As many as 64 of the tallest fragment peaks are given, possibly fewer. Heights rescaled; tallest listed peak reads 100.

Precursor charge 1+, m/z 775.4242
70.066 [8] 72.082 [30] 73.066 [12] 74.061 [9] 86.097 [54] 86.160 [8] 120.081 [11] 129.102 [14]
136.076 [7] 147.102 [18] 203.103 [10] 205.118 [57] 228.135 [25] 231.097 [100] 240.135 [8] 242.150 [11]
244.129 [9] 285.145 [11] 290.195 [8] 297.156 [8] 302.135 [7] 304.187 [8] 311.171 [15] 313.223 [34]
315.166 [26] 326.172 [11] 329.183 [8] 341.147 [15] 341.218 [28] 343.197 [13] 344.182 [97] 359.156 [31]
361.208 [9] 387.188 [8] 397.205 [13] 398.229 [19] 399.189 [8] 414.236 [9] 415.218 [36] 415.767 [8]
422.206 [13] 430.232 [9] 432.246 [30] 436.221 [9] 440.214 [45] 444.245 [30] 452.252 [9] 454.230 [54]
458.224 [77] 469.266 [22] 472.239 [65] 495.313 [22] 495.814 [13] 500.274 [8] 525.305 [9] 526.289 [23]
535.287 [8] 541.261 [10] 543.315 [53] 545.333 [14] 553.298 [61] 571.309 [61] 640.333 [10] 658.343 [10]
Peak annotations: 231.097 [b_2+], 344.182 [b_3+], 472.239 [b_5+], 553.298 [b_6-H2O+], 571.309 [b_6+], 205.118 [y_2+], 86.097 [imm(L/I)], 454.230 [b_5-H2O+], 543.315 [a_6+], 415.218 [b_4+], 444.245 [a_5+], 72.082 [imm(V)], 432.246 [y_5+], 341.218 [IAGV internal], 315.166 [AGVS internal], 228.135 [AGV internal], 545.333 [y_6+], 343.197 [y_4-H2O+], 397.205 [b_4-H2O+], 242.150 [IAG internal], 203.103 [a_2+], 658.343 [b_7+], 640.333 [b_7-H2O+], 414.236 [y_5-H2O+], 361.208 [y_4+], 74.061 [a_1+], 244.129 [GVS internal], 304.187 [y_3+]
Possible sequences:
1) TEIAGVSV | 0.90
Modified residues: none
Theoretical neutral mass: 774.4123 Da
Intensity explained: 63%
Cleavages seen: 6 of 7
From protein: Exportin-1 (XPO1, O14980)
Taxon: Homo sapiens
Residues whose order the peaks leave open: T1-E2

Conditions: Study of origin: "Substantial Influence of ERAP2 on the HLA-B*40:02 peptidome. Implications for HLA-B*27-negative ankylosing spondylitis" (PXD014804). Source organism: Homo sapiens. Experimental condition: strain: HMy2.C1R transfected with HLA-B*40:02; material: B lymphoblastoid cells; extract: HLA class I-bound peptides (W6/32 immunoaffinity, acid elution). The peptides were analyzed without enzymatic digestion. The mass spectrometer used was Q Exactive, with HCD as the fragmentation method.